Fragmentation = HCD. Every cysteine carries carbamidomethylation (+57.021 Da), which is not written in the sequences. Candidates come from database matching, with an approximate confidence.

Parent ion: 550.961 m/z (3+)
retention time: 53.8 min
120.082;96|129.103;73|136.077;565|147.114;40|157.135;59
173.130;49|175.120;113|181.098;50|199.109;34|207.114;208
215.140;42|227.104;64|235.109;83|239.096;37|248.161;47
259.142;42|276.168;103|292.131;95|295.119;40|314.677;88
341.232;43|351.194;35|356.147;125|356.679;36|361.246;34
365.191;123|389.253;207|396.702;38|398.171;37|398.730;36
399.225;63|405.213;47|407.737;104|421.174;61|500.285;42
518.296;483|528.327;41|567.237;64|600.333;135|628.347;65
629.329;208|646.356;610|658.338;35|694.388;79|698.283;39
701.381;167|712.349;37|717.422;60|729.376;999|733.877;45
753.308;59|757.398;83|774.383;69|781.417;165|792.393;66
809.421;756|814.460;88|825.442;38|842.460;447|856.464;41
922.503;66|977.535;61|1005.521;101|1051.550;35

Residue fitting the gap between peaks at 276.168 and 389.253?
The residue matching the gap of 113.085 is leucine or isoleucine (L/I), residue mass 113.084.

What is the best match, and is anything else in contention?
  KSKQQEIYQELTR | 90%

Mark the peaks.
136.077 → imm(Y)
175.120 → y1
199.109 → b2-NH3
215.140 → int(LT)
259.142 → y2-NH3
276.168 → y2
292.131 → int(YQ)
314.677 → y5-H2O 2+
389.253 → y3
396.702 → y6-NH3 2+
405.213 → y6 2+
421.174 → int(YQE)
500.285 → y4-H2O
518.296 → y4
628.347 → y5-H2O
629.329 → y5-NH3
646.356 → y5
792.393 → y6-NH3
809.421 → y6
922.503 → y7
1051.550 → y8